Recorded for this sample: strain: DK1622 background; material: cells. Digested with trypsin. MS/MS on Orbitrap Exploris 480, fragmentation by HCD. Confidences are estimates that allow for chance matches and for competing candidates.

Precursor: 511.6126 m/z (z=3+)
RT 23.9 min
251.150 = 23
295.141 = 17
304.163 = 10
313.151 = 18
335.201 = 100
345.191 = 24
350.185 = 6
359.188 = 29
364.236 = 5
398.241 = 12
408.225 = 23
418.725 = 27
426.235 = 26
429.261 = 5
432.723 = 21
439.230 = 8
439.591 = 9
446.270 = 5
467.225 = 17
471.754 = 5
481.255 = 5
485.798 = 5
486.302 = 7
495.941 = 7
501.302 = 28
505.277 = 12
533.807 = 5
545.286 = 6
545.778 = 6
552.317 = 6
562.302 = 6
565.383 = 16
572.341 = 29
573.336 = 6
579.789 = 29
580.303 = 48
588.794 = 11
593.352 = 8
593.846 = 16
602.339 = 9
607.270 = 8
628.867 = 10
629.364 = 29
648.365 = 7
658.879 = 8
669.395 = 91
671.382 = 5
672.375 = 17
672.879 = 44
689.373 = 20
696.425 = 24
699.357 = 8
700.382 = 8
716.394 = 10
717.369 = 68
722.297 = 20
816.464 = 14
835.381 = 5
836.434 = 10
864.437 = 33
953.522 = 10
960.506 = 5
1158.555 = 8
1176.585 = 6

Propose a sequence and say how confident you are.
  TDLHLHFPAGSIPK, confident

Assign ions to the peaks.
251.15 → internal-LH
313.15 → internal-PAGS
335.20 → y7^2+
350.19 → b6-H2O^2+
359.19 → b6^2+
364.24 → internal-LHL
426.24 → internal-PAGSI
432.72 → b7^2+
439.23 → a4
439.59 → y12^3+
467.23 → b4
501.30 → y5
533.81 → y10^2+
562.30 → b5-H2O
572.34 → y6
579.79 → b11-H2O^2+
588.79 → b11^2+
602.34 → y11^2+
658.88 → y12^2+
669.40 → y7
689.37 → a6
699.36 → b6-H2O
716.39 → y13^2+
717.37 → b6
816.46 → y8
864.44 → b7
953.52 → y9
1176.59 → b11